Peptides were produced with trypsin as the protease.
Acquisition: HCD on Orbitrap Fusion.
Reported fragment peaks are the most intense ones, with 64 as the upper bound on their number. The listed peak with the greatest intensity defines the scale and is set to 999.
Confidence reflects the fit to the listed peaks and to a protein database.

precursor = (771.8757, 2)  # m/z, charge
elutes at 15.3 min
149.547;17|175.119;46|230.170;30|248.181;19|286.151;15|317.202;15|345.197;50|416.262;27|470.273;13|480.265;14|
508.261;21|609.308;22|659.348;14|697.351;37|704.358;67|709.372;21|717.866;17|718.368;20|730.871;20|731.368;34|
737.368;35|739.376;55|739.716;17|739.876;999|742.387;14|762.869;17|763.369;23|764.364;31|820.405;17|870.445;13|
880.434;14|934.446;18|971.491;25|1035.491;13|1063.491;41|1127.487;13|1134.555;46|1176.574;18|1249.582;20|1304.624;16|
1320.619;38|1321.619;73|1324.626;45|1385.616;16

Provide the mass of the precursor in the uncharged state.
The value is 1541.737 Da, the product of (m/z − 1.00728) and 2.

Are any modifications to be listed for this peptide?
Yes, this peptide carries a TMT 6/10/11-plex tag on the N-terminus and oxidation on M5.

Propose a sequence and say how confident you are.
[TMT6plex]-DYTQM[Oxidation]NELQR, probability 99%

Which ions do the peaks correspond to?
739.876 [p-CH4SO++]; 345.197 [b1]; 1134.555 [y9-CH4SO]; 175.119 [y1]; 1063.491 [b7-CH4SO]; 737.368 [b4]; 230.170 [tag ion]; 416.262 [y3]; 971.491 [y8-CH4SO]; 763.369 [p-NH3++]; 609.308 [b3]; 508.261 [b2]; 709.372 [a4]; 934.446 [y7]; 1176.574 [b8-CH4SO]; 820.405 [b5-CH4SO]; 762.869 [p-H2O++]; 1304.624 [b9-CH4SO]; 317.202 [a1]; 286.151 [y2-NH3]; 480.265 [a2]; 659.348 [y5]; 742.387 [y6-CH4SO]; 1035.491 [y8]; 1127.487 [b7]; 870.445 [y7-CH4SO]